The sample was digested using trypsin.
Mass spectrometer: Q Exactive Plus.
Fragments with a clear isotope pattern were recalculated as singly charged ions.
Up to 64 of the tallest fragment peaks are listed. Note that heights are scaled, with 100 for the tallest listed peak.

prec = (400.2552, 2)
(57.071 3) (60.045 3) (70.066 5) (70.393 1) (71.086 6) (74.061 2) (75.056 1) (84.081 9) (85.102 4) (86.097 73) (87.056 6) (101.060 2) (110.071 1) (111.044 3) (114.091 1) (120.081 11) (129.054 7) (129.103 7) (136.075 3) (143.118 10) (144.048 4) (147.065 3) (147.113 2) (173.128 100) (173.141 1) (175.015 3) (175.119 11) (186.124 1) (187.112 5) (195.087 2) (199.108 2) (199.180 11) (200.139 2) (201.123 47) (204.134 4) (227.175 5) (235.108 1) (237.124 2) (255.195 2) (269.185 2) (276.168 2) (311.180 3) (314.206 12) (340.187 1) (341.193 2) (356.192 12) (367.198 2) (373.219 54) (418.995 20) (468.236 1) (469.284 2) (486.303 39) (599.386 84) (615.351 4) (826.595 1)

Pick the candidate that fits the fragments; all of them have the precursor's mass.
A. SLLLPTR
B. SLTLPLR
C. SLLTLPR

Option A: SLLLPTR. Matched b and y ions: 7 for A, 3 for B and 5 for C.

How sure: firm
Matched peaks:
175.119,y1 +R
276.168,y2 +T
373.219,y3 +P
486.303,y4 +L
599.386,y5 +L
201.123,b2 +SL
314.206,b3 +L
356.192,y3-NH3
60.045,a1
173.128,a2
199.108,internal PT
199.180,internal LL-CO
227.175,internal LL
70.066,P immonium
74.061,T immonium
86.097,L/I immonium